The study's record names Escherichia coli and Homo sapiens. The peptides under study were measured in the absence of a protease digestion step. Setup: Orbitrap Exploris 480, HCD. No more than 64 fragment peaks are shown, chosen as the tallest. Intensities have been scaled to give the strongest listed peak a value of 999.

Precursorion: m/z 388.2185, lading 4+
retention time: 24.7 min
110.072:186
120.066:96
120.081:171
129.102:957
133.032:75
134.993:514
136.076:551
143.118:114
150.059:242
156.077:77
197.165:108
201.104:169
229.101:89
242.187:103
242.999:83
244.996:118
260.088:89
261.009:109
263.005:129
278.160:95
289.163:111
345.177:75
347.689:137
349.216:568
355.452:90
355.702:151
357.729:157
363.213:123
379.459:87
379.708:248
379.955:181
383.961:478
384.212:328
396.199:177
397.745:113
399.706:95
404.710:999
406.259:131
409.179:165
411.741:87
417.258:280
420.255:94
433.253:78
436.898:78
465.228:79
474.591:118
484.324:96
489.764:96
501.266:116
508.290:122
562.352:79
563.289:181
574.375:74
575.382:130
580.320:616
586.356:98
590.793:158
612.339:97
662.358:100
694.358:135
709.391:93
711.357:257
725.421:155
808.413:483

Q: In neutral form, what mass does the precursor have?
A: Evaluating 4 × (m/z − 1.00728) gives 1548.845 Da.

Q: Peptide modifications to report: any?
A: No modifications to list.

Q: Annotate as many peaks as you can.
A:
y(2) +RN 289.163
y(3) +K 417.258
y(4) +Y 580.320
y(5) +M 711.357
y(6) +P 808.413
y(6)(2+) 404.710
y(8)(2+) +GI 489.764
y(10)(2+) +SD 590.793
y(11)(3+) +K 436.898
y(12)(3+) +L 474.591
b(2) +KL 242.187
b(8)(2+) 420.255
y(4)-NH3 563.289
y(6)-NH3(2+) 396.199
b(5)-NH3(2+) 278.160
b(6)-NH3 612.339
b(7)-NH3 725.421
b(7)-NH3(2+) 363.213
b(8)-NH3(2+) 411.741
precursor-NH3(4+) 383.961
PM-CO internal 201.104
PM internal 229.101
SDG internal 260.088
immonium Y 136.076
precursor-NH3(4+)+i 384.212

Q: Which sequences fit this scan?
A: KLKSDGIPMYKRN (99%)

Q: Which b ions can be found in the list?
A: b2 and b8.

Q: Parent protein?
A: Testin (TES, Q9UGI8, Homo sapiens), residues 78 to 90.

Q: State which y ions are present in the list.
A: y2, y3, y4, y5, y6, y8, y10, y11 and y12.